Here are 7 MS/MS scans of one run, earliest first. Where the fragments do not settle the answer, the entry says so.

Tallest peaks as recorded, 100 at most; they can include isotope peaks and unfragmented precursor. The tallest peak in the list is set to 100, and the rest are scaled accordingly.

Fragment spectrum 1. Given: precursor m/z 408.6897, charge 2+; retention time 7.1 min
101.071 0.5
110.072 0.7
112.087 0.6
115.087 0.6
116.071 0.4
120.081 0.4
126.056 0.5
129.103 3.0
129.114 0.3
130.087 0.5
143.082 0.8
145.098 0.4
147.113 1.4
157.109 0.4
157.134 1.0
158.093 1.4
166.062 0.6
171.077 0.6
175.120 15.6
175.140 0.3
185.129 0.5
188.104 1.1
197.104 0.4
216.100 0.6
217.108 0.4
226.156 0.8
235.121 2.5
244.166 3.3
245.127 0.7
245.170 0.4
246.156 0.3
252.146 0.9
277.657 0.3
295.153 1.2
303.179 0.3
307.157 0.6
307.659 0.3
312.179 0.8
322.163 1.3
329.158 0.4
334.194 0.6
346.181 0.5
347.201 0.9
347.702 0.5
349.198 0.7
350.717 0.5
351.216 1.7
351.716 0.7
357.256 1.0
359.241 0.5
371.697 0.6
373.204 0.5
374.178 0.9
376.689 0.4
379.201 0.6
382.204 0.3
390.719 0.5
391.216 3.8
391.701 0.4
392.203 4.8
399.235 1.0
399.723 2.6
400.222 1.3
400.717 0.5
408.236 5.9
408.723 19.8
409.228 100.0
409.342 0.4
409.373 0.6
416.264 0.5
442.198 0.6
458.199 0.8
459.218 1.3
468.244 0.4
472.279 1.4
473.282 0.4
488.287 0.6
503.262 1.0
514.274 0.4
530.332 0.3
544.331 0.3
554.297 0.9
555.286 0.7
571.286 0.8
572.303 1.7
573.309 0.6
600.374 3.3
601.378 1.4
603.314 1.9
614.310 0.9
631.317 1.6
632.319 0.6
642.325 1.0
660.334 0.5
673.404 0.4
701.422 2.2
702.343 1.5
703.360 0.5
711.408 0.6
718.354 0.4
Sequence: no reliable match

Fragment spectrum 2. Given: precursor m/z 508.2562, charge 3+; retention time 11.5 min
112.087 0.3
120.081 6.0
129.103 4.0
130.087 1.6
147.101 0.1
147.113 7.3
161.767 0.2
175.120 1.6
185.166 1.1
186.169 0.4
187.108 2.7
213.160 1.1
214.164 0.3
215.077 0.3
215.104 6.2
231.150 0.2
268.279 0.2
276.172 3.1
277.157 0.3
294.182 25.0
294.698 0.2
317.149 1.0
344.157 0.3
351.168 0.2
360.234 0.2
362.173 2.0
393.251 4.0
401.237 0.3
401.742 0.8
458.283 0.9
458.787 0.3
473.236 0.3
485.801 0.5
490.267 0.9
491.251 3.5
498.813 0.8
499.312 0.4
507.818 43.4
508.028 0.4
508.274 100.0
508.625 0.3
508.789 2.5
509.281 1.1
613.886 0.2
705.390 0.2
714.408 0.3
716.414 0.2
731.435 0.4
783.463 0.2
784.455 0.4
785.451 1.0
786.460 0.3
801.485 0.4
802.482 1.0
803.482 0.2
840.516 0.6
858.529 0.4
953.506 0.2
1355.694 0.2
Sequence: no confident match

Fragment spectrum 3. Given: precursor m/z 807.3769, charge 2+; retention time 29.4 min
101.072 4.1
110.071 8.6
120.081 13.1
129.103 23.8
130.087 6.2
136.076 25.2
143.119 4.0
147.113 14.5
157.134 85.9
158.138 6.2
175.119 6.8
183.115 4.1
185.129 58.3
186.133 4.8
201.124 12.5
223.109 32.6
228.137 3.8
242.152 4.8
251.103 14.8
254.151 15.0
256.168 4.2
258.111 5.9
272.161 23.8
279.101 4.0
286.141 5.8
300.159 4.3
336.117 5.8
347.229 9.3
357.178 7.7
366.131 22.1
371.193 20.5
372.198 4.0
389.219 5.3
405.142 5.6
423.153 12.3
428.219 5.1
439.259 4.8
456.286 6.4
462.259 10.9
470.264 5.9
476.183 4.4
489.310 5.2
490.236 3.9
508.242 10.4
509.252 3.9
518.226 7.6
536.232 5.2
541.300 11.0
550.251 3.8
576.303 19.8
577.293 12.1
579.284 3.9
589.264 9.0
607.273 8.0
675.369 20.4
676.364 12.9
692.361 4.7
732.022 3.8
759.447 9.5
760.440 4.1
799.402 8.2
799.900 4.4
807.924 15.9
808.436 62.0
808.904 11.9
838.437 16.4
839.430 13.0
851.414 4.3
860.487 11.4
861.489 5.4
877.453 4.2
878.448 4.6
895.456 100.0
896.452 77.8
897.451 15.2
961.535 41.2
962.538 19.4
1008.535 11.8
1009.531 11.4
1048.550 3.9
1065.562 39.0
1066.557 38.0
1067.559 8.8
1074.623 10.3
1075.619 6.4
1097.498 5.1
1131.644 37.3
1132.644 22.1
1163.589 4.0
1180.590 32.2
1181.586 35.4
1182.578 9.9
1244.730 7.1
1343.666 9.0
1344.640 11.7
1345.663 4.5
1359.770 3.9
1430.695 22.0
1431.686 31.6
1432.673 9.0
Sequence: no peptide assigned
Part of the spectrum fits: AISYDGIGYVNDTVK (2+, m/z 807.91): y1 147.113, b2 185.129, b3 272.161, y3 347.229, y4 462.259, b5 550.251, y5 576.303, b6 607.273, y6 675.369, y7 838.437, y8 895.456, y9 1008.535, y10 1065.562, y11 1180.590

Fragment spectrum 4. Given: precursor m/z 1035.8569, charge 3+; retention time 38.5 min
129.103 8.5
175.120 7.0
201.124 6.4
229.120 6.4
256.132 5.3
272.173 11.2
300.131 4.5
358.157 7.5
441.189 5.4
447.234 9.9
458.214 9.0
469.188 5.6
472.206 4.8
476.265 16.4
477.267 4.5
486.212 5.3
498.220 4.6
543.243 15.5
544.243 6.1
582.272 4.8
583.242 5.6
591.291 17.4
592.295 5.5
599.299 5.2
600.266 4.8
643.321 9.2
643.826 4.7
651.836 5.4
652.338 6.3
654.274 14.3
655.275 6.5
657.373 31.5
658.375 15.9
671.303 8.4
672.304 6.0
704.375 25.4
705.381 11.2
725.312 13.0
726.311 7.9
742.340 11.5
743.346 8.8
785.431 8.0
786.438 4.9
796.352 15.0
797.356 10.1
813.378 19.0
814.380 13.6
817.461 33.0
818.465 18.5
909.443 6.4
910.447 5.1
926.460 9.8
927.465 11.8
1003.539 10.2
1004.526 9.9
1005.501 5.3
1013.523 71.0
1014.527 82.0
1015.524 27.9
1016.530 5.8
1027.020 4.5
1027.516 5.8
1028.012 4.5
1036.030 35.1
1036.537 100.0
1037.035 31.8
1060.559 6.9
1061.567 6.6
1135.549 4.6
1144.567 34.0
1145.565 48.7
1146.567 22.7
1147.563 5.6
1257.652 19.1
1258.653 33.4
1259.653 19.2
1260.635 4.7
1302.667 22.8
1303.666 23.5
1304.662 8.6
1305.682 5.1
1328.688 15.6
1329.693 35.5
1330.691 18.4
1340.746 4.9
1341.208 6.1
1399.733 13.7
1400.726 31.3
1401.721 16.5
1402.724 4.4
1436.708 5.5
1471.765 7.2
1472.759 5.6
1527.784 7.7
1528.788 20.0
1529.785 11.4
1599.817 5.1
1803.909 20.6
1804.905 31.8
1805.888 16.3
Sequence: no peptide assigned

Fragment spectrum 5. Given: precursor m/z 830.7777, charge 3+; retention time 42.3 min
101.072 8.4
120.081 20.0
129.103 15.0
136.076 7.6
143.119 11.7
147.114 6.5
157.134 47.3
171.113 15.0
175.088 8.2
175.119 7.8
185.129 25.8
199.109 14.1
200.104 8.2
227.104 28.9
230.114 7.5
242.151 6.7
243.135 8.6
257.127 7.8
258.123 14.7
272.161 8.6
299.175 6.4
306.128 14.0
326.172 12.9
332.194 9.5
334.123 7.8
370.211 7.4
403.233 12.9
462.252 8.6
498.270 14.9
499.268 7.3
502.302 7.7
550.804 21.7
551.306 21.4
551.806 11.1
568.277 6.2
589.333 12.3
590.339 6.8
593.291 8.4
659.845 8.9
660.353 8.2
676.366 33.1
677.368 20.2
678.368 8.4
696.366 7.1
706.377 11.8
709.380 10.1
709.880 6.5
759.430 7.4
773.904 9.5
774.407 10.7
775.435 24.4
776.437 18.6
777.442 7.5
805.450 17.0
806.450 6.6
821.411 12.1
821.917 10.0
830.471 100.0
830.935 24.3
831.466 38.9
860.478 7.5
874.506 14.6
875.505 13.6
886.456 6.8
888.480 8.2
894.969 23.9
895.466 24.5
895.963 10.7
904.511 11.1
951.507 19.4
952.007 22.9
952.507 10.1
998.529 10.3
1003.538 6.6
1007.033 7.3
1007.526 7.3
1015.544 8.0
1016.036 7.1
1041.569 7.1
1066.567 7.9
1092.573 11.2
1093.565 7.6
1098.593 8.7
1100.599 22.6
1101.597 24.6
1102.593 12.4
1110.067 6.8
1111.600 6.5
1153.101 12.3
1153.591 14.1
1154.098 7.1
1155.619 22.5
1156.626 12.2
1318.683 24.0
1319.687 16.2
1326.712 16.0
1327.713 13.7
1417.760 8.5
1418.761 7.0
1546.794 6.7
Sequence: unidentified
Part of the spectrum fits: AVAQGAPTPESTFVLEKFGLTAPEVVSSVAGQK (4+, m/z 829.70): y1 147.114, b2 171.113, b3 242.151, y3 332.194, b4 370.211, y4 403.233, b6 498.270, y6 589.333, y7 676.366, b8 696.366, y8 775.435, y10 1003.538, y11 1100.599

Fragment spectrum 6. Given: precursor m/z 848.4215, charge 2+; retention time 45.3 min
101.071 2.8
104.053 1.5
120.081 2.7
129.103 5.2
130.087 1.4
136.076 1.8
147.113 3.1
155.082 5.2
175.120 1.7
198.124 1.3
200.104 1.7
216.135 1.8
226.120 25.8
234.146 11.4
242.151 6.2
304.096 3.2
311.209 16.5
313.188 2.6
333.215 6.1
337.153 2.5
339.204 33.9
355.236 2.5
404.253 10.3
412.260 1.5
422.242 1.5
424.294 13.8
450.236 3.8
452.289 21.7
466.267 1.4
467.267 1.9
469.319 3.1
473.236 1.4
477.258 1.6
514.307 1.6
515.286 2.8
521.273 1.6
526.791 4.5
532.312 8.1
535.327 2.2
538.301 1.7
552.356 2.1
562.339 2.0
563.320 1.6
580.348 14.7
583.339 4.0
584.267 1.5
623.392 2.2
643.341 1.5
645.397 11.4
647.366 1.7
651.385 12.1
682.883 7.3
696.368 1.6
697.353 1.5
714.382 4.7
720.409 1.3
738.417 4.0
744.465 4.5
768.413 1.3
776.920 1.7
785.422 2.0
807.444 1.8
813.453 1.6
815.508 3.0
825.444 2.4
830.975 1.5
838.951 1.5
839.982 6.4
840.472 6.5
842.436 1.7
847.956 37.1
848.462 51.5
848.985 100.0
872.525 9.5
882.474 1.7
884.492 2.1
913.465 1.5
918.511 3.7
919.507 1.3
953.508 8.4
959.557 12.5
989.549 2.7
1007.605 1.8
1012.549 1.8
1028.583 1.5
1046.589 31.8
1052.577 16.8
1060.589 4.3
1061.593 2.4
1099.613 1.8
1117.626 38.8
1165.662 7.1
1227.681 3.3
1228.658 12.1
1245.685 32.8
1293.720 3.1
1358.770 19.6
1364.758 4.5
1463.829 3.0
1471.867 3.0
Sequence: no reliable match

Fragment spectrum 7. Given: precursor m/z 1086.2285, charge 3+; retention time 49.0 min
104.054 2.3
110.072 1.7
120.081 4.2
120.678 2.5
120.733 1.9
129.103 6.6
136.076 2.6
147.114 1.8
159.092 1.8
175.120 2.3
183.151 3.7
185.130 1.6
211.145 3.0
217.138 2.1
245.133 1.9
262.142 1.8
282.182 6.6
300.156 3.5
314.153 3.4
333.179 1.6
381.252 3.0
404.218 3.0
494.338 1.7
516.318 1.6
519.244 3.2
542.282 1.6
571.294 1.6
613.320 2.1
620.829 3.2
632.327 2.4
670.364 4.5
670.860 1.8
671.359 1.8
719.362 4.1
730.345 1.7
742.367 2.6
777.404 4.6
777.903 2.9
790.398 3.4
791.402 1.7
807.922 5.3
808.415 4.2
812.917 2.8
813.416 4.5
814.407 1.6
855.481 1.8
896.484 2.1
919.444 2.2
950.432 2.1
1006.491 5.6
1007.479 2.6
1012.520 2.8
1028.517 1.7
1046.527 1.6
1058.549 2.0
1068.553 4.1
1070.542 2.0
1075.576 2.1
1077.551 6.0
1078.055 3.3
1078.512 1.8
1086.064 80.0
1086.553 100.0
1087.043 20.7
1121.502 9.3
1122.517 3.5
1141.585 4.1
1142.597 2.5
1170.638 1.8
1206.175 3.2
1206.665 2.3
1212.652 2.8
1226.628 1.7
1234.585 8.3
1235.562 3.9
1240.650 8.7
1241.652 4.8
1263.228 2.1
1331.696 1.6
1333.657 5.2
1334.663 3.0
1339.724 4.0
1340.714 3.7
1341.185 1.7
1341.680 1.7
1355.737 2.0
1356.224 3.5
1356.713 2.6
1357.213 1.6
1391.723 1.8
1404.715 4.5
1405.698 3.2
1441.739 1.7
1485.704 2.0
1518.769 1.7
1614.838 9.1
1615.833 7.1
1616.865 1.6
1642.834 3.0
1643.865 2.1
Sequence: LADIEAEAKEAVVMTAPIAVLDSEASLDAADK
Certainty: firm
Ions assigned:
| m/z | ion |
|---|---|
| 147.114 | y1 |
| 262.142 | y2 |
| 333.179 | y3 |
| 404.218 | y4 |
| 519.244 | y5 |
| 632.327 | y6 |
| 719.362 | y7 |
| 790.398 | y8 |
| 919.444 | y9 |
| 1121.502 | y11 |
| 1234.585 | y12 |
| 1333.657 | y13 |
| 1614.838 | y16 |
| 807.922 | y16 2+ |
| 1058.549 | y21 2+ |
| 185.130 | b2 |
| 300.156 | b3 |
| 542.282 | b5 |
| 613.320 | b6 |
| 742.367 | b7 |
| 1070.542 | b10 |
| 1141.585 | b11 |
| 571.294 | b11 2+ |
| 1240.650 | b12 |
| 620.829 | b12 2+ |
| 1339.724 | b13 |
| 670.364 | b13 2+ |
| 1642.834 | b16 |
| 129.103 | y1-H2O |
| 777.404 | b15-H2O 2+ |
| 812.917 | b16-H2O 2+ |
| 813.416 | b16-NH3 2+ |
| 1212.652 | a12 |
| 183.151 | int. PI-CO |
| 211.145 | int. PI |
| 282.182 | int. API |
| 381.252 | int. PIAV |
| 494.338 | int. PIAVL |
| 104.054 | imm. M |
| 777.903 | b15-H2O 2+ isotope |
| 791.402 | y8 isotope |
| 1142.597 | b11 isotope |
| 1241.652 | b12 isotope |
| 1334.663 | y13 isotope |
| 1615.833 | y16 isotope |

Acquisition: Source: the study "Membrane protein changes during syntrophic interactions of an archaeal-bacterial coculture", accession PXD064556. Species listed for the study: Nitratidesulfovibrio vulgaris str. Hildenborough and Methanococcus maripaludis S2. Experimental condition: material: whole cells; medium: CCMA medium, anaerobic, 37 °C; time: stationary phase. Digestion of the proteins employed trypsin. Mass spectrometer: Orbitrap Exploris 480. Fragmentation method: HCD.